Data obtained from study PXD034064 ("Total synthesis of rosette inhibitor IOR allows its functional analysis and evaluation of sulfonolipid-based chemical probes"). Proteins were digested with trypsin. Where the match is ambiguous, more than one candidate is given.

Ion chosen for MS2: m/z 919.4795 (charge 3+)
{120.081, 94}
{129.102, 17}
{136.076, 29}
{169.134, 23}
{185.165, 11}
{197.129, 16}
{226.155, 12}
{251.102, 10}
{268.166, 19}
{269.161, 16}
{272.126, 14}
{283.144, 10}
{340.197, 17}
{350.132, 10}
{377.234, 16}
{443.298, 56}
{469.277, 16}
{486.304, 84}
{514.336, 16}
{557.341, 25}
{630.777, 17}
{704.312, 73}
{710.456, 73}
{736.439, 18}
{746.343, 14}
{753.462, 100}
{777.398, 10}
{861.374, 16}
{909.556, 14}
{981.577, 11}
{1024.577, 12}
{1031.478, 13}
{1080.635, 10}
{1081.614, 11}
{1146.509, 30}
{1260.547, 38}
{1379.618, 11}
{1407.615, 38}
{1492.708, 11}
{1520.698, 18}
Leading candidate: DRPVYDDGLDNFILVDGVPVAPK(carb)AK (prob. 90%)
Chemical formula: C124H194N32O39; Mass error: -0.5 ppm; Matched intensity: 77%; Cleavages seen: 12 of 24; Species: Salpingoeca rosetta; Precursor neutral mass: 2755.417 Da; Order not fixed by the main ion series: D1-D6, G8-L9, L14-V15, G17-V18, P19-V20, P22-K25
Identified fragments:
{120.081, 94} <immonium F>
{129.102, 17} <y1-H2O>
{136.076, 29} <immonium Y>
{169.134, 23} <internal PV-CO>
{185.165, 11} <n/a>
{197.129, 16} <internal PV>
{226.155, 12} <n/a>
{251.102, 10} <n/a>
{268.166, 19} <internal PVA>
{269.161, 16} <internal PK(carb)>
{272.126, 14} <internal VDG>
{283.144, 10} <n/a>
{340.197, 17} <internal APK(carb)>
{350.132, 10} <n/a>
{377.234, 16} <y7++>
{443.298, 56} <n/a>
{469.277, 16} <y4-NH3>
{486.304, 84} <y4>
{514.336, 16} <n/a>
{557.341, 25} <y5>
{630.777, 17} <b11++>
{704.312, 73} <b12++>
{710.456, 73} <n/a>
{736.439, 18} <y7-NH3>
{746.343, 14} <b6>
{753.462, 100} <y7>
{777.398, 10} <n/a>
{861.374, 16} <b7>
{909.556, 14} <y9>
{981.577, 11} <n/a>
{1024.577, 12} <y10>
{1031.478, 13} <b9>
{1080.635, 10} <n/a>
{1081.614, 11} <n/a>
{1146.509, 30} <b10>
{1260.547, 38} <b11>
{1379.618, 11} <a12>
{1407.615, 38} <b12>
{1492.708, 11} <a13>
{1520.698, 18} <b13>